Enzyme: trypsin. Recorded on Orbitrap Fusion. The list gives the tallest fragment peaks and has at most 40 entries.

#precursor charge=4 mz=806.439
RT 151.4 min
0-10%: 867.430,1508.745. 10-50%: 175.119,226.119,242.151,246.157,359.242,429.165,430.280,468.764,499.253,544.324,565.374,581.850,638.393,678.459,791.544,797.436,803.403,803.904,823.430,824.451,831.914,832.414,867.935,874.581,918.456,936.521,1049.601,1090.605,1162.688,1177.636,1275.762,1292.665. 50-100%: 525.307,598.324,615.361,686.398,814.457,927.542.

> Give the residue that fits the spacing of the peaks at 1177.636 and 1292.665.
The spacing comes out at 115.029. That corresponds to aspartate (D), residue mass 115.027.

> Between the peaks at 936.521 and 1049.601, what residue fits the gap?
The gap comes to 113.080. The residue that fits is leucine or isoleucine (L/I), residue mass 113.084.

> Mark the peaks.
- y1, 175.119
- internal PQ, 226.119
- b2, 242.151
- y2, 246.157
- y3, 359.242
- internal PSED, 429.165
- y4, 430.280
- b4, 499.253
- y5, 544.324
- internal PQLLL, 565.374
- b5, 598.324
- y6, 615.361
- internal PQLLLL, 678.459
- y7, 686.398
- y8-NH3, 797.436
- y15²⁺, 803.403
- y15²⁺ iso1, 803.904
- y8, 814.457
- b7, 823.430
- y16²⁺, 831.914
- y16²⁺ iso1, 832.414
- y17²⁺, 867.430
- y17²⁺ iso1, 867.935
- y9, 927.542
- b8, 936.521
- b9, 1049.601
- y10, 1090.605
- b10, 1162.688
- y11, 1177.636
- b11, 1275.762
- y12, 1292.665
- y14, 1508.745

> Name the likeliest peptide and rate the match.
{"IQEQVPQLLLLLTAGPSEDSYLQAANALAR": "99%"}

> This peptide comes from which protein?
Collagen alpha-3(VI) chain (COL6A3, A0A8D0XST9), residues 738 to 767 (shared; other genes: 49).

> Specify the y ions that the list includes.
y1, y2, y3, y4, y5, y6, y7, y8, y9, y10, y11, y12, y14, y15, y16 and y17.

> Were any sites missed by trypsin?
None.

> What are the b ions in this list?
b2, b4, b5, b7, b8, b9, b10 and b11.